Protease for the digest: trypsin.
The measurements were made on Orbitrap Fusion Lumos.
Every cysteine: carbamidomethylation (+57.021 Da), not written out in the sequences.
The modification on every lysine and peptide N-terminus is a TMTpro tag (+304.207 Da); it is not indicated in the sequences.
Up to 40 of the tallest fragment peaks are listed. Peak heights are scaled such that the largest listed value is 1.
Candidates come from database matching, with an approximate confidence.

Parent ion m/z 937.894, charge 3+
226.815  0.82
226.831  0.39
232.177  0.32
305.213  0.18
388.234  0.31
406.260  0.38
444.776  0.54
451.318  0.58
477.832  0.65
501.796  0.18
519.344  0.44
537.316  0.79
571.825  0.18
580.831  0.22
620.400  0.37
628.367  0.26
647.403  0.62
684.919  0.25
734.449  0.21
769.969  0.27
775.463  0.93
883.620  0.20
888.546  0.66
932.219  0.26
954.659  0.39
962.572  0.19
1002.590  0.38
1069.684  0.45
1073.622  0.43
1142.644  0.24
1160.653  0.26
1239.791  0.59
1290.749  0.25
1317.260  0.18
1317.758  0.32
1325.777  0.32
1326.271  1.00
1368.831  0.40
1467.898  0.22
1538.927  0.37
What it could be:
1. TLQQLNASIAVEGLDAKK | 99%
Monoisotopic mass: 2810.6687 Da
Bond coverage: 16 of 17
Fragment assignments: {"cleaved tag": 305.213, "b1": 406.260, "y1": 451.318, "y3^2": 477.832, "b2": 519.344, "y6^2": 620.400, "b3": 647.403, "y7^2": 684.919, "y8^2": 734.449, "y9^2": 769.969, "b4": 775.463, "y2": 883.620, "b5": 888.546, "precursor-17^3": 932.219, "y3": 954.659, "y13^2": 962.572, "b6": 1002.590, "y4": 1069.684, "b7": 1073.622, "b8-18": 1142.644, "b8": 1160.653, "y6": 1239.791, "y7": 1368.831, "y8": 1467.898, "y9": 1538.927}